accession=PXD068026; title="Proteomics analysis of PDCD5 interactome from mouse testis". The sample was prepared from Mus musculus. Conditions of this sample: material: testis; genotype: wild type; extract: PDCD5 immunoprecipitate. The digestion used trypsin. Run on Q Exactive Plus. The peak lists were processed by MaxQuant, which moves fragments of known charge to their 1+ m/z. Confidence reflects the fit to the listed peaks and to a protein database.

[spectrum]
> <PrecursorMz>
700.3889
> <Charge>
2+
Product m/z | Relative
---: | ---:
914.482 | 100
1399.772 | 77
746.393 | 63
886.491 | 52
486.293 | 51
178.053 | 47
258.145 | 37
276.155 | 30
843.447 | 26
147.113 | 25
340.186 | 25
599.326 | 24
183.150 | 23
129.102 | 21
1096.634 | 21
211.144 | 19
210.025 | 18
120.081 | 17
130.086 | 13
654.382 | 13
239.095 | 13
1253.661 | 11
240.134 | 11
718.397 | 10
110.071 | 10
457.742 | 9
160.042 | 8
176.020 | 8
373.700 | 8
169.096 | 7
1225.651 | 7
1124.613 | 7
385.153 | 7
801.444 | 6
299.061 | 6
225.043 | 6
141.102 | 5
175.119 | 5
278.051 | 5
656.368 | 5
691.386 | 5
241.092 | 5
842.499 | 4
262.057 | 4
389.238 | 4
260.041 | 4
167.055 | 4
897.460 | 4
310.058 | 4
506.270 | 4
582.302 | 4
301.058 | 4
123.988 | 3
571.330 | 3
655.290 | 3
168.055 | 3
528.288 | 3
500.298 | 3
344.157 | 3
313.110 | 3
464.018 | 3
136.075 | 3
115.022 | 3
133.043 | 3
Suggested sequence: RVNSAAFPAPIEK 99%
PTMs: none
Formula: C63H102N18O18
Calculated mass: 1398.7619 Da
Precursor error: +0.9 ppm
Bond coverage: 8 of 12
Precursor neutral mass: 1398.763 Da
Order not fixed by the main ion series: R1-A5
Ion assignments: 120.081 = imm(F); 129.102 = y1-H2O; 130.086 = y1-NH3; 141.102 = internal PA-CO; 147.113 = y1; 169.096 = internal PA; 183.150 = internal PI-CO; 211.144 = internal PI; 258.145 = y2-H2O; 276.155 = y2; 340.186 = internal PIE; 344.157 = internal NSAA; 373.700 = b7^2; 389.238 = y3; 457.742 = b9^2; 486.293 = y4; 506.270 = b10^2; 528.288 = b5; 571.330 = a6; 582.302 = b6-NH3; 599.326 = b6; 654.382 = y6; 691.386 = precursor-H2O^2; 718.397 = a7; 746.393 = b7; 801.444 = y7; 843.447 = b8; 886.491 = a9; 897.460 = b9-NH3; 914.482 = b9; 1124.613 = b11; 1225.651 = y12-H2O; 1253.661 = b12; 1399.772 = precursor